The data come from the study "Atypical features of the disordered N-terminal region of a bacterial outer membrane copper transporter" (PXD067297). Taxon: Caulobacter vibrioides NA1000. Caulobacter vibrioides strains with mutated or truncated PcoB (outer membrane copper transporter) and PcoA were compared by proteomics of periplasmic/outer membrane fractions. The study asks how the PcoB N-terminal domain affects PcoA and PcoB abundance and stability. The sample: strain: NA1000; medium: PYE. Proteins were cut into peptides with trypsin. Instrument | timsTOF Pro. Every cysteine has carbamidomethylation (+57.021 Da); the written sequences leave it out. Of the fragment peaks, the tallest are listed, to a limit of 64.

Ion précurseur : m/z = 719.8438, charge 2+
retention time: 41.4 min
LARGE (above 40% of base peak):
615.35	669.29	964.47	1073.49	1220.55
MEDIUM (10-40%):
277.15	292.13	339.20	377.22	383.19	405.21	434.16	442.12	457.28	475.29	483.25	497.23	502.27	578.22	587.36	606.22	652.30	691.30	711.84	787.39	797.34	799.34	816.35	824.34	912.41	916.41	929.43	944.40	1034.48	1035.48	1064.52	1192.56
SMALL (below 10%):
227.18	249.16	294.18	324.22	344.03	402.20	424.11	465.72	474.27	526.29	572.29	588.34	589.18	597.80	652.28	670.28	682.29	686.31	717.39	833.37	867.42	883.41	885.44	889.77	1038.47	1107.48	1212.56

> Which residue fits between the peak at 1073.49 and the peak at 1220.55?
The two peaks differ by 147.06; this matches phenylalanine (F), residue mass 147.07.

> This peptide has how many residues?
It contains 13 residues.

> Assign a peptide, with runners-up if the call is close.
1. IYQPIGDNGDFIS [99%]

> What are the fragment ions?
249.16 a2
277.15 b2
339.20 int(QPI)
377.22 a3
383.19 int(PIGD)
405.21 b3
474.27 a4
497.23 int(PIGDN)
502.27 b4
587.36 a5
615.35 b5
652.30 y6
787.39 b7
824.34 y8
883.41 b8-H2O
1034.48 y10
1073.49 b10
1192.56 a11
1220.55 b11

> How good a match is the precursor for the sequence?
m/z calculated: 719.8461. Resulting error: -3.2 ppm.

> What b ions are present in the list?
b2, b3, b4, b5, b7, b10 and b11.

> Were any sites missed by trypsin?
None present.